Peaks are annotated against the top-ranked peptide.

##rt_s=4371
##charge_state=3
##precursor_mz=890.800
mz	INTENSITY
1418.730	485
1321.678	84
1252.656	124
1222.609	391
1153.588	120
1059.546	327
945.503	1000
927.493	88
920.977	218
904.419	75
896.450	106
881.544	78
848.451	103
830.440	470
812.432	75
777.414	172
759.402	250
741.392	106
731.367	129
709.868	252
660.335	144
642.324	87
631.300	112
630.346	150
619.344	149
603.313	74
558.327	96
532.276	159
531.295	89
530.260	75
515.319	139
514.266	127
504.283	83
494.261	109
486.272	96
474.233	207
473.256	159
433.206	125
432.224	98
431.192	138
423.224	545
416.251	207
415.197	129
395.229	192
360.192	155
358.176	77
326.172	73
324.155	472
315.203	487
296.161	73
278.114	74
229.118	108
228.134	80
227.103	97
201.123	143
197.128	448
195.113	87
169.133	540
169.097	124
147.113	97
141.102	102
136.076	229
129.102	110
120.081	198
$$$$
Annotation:
m/z 945.50: y9
m/z 423.22: int PPEV
m/z 169.13: int VP-28
m/z 315.20: y3
m/z 1418.73: y13
m/z 324.16: int PPE
m/z 830.44: b8
m/z 197.13: int VP
m/z 1222.61: y11
m/z 1059.55: y10
m/z 709.87: y13(2+)
m/z 759.40: b7
m/z 136.08: imm Y
m/z 920.98: y17(2+)
m/z 474.23: int PVYN
m/z 416.25: y4
m/z 120.08: imm F
m/z 777.41: y7
m/z 532.28: b5
m/z 473.26: y9(2+)
m/z 360.19: int PVY
m/z 630.35: y6
m/z 619.34: int PPEVPV
m/z 660.34: b6
m/z 201.12: a2
m/z 515.32: y5
m/z 431.19: int PAFD
m/z 415.20: b4-18
m/z 514.27: b5-18
m/z 433.21: b4
m/z 169.10: int AP
m/z 1252.66: b12
m/z 1153.59: b11
m/z 129.10: y1-18
m/z 229.12: b2
m/z 741.39: b7-18
m/z 848.45: y8
m/z 141.10: int AP-28
m/z 432.22: int FGVQ
m/z 227.10: int PE
m/z 147.11: y1
m/z 927.49: b9
m/z 195.11: int PP
m/z 642.32: b6-18
m/z 1321.68: y12
m/z 504.28: a5
m/z 228.13: int VQ
m/z 358.18: b3-18
m/z 812.43: b8-18
m/z 530.26: int PAFDV
m/z 278.11: int YN
m/z 326.17: int PEV
Proposed peptides:
1. EVFGVQVAPPEVPVYNPAFDVTPAK (99%)
Chemical formula: C126H188N28O36
Calculated monoisotopic mass: 2669.3741 Da
Intensity explained: 90%
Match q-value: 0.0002
Observed mass: 2669.378 Da
Order not fixed by the main ion series: E1-V2, F3-G4, P10-E11, P23-A24

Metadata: Proteolysis was carried out with trypsin. Tandem mass spectra were obtained on Orbitrap Exploris 480 by means of HCD fragmentation.